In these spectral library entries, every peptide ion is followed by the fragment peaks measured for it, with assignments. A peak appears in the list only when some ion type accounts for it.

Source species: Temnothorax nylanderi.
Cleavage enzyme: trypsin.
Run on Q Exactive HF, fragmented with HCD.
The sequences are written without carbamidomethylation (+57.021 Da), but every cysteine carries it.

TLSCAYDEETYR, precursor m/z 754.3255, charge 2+
[175.119,112] = y(1)
[187.145,1000] = a(2)
[215.140,342] = b(2)
[220.075,60] = int. SC-CO
[232.076,61] = int. CA
[248.071,97] = int. SC
[302.173,52] = b(3)
[319.107,137] = int. SCA
[439.232,51] = y(3)
[568.270,103] = y(4)
[697.318,243] = y(5)
[812.339,330] = y(6)
[975.409,443] = y(7)
[1046.445,406] = y(8)
[1206.466,252] = y(9)
[1293.506,691] = y(10)
Assignment confidence: 0.99

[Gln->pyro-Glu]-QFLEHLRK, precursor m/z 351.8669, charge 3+
[110.072,188] = imm. H
[120.081,1000] = imm. F
[129.103,344] = y(1)-H2O
[147.114,144] = y(1)
[231.113,523] = a(2)
[277.184,308] = y(4)²⁺
[332.699,284] = y(5)-H2O²⁺
[398.247,206] = y(6)²⁺
[416.298,223] = y(3)
[553.358,198] = y(4)
[682.394,143] = y(5)
Assignment confidence: 0.98